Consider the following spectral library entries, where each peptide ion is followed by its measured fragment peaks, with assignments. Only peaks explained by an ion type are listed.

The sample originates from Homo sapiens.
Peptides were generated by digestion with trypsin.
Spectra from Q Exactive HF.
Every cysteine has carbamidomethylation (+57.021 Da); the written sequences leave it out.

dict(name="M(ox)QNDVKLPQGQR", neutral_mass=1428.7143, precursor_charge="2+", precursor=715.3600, msms={
    175.119: (103, "y1"),
    505.166: (114, "b4"),
    585.310: (1000, "y5"),
    683.358: (141, "precursor-CH4SO²⁺"),
    683.866: (166, "precursor-CH4SO²⁺ M+1"),
    698.390: (405, "y6"),
    706.842: (87, "precursor-NH3²⁺"),
    826.483: (327, "y7"),
    845.410: (132, "b7"),
    925.545: (122, "y8"),
    1154.618: (327, "y10")
})
Posterior probability: 90%